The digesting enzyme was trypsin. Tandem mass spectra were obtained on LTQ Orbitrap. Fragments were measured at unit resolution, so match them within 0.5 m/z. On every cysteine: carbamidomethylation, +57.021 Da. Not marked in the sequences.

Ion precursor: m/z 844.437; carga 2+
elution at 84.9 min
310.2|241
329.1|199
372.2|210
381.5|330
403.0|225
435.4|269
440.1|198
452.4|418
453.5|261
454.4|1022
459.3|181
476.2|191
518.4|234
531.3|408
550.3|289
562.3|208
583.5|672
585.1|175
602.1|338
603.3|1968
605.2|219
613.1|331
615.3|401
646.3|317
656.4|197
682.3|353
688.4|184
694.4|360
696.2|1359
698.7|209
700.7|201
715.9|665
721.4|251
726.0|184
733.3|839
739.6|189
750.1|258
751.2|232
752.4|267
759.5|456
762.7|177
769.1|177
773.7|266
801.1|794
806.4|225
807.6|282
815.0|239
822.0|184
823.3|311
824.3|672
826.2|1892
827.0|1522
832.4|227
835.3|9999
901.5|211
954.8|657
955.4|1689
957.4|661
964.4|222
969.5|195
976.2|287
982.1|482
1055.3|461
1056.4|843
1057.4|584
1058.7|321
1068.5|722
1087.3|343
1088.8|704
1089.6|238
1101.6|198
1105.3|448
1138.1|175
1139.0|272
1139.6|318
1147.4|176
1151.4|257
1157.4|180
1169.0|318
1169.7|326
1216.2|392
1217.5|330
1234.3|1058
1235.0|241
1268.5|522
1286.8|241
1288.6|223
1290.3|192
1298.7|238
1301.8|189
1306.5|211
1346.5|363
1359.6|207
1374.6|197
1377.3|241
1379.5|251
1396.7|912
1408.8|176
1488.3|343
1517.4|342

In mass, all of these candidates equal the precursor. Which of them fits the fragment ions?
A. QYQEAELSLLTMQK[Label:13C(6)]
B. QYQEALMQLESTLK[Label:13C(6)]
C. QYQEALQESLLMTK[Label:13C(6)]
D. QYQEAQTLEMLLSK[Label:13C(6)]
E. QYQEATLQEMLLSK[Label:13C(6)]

The peptide is QYQEALMQLESTLK[Label:13C(6)] (B). Matched fragment ions of the b and y series: 7 for A, 13 for B, 8 for C, 6 for D and 7 for E.

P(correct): 99%
Peak identities:
- 403.0: b_3-NH3+
- 454.4: y_4+
- 531.3: b_4-H2O+
- 583.5: y_5+
- 602.1: b_5-H2O+
- 603.3: b_5-NH3+
- 696.2: y_6+
- 733.3: b_6+
- 806.4: y_7-H2O+
- 824.3: y_7+
- 835.3: precursor-H2O++
- 955.4: y_8+
- 1068.5: y_9+
- 1105.3: b_9+
- 1139.6: y_10+
- 1217.5: b_10-NH3+
- 1234.3: b_10+
- 1268.5: y_11+
- 1396.7: y_12+